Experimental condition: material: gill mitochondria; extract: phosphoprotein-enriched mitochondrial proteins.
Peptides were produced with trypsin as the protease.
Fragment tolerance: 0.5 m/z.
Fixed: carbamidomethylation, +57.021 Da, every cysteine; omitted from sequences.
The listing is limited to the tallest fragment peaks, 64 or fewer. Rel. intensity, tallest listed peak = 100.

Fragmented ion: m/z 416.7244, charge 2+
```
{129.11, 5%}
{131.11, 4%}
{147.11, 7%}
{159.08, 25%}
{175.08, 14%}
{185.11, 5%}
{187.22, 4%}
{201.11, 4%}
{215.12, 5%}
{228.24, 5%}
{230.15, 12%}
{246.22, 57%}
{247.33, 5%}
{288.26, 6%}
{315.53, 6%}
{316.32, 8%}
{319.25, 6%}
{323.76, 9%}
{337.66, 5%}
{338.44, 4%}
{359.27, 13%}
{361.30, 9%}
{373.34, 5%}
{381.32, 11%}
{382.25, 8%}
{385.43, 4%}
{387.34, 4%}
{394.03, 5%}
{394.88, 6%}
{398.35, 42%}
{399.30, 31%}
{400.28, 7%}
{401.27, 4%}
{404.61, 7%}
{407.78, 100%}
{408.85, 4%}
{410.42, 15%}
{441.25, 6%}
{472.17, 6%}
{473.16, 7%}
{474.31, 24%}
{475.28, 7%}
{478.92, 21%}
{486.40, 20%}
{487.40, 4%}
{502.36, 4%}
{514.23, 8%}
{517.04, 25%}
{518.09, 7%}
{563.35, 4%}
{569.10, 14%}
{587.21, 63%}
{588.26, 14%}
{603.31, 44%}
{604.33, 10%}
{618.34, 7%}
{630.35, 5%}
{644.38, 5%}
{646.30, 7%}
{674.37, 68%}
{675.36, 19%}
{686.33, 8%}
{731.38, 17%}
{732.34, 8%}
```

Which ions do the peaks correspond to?
407.78 (precursor-H2O++) | 674.37 (y6+) | 587.21 (b6+) | 246.22 (y2+) | 603.31 (y5+) | 159.08 (b2+) | 474.31 (y4+) | 675.36 (y6+ isotope) | 731.38 (y7+) | 588.26 (b6+ isotope) | 359.27 (b4+) | 230.15 (b3+) | 604.33 (y5+ isotope) | 361.30 (y3+) | 732.34 (y7+ isotope) | 686.33 (b7+) | 147.11 (y1+) | 475.28 (y4+ isotope) | 472.17 (b5+) | 129.11 (y1-H2O+) | 131.11 (a2+)

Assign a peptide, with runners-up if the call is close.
{"TGAELDVK": 0.99}

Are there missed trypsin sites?
Zero missed sites.

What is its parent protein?
Mitochondrial import inner membrane translocase subunit Tim21 (CGI_10003269, K1Q484), residues 61 to 68.